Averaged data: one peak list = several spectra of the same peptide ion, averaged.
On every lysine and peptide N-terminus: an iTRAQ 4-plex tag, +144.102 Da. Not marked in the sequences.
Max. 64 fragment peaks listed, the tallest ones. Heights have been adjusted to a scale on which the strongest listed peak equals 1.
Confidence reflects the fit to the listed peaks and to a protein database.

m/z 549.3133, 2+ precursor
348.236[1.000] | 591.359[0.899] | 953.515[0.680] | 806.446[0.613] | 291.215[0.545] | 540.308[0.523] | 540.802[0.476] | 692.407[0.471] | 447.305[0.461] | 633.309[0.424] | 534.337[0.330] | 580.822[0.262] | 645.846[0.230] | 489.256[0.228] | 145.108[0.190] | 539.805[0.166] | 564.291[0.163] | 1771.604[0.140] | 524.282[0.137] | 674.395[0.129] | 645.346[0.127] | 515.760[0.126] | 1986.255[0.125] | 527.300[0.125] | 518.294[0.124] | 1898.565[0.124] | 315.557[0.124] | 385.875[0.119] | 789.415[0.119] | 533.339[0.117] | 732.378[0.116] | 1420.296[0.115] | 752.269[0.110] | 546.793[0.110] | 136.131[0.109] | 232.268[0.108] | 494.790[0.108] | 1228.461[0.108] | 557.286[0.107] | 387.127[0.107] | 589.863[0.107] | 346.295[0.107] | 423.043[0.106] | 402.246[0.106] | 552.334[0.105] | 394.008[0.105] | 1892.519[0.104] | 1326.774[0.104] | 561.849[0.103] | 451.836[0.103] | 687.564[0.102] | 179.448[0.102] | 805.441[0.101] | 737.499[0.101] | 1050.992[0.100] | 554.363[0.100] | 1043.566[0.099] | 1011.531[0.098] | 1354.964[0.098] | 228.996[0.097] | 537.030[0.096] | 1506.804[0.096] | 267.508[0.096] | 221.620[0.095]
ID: FNTGSVGK
Confidence in the match: confident, 99%
PTMs: only the fixed ones
Formula: C43[13C]6H80N12[15N]2O14
Intensity explained: 51%
Order taken from the database: none
Marked peaks:
348.236  y2
591.359  y5
806.446  y7
291.215  y1
540.308  parent-H2O²⁺
540.802  parent-NH3²⁺
692.407  y6
447.305  y3
633.309  b5-H2O
534.337  y4
489.256  b3-H2O
145.108  whole tag
564.291  b4
674.395  y6-H2O
732.378  b6-H2O

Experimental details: Source organism: Plasmodium falciparum. Dissociation method: HCD.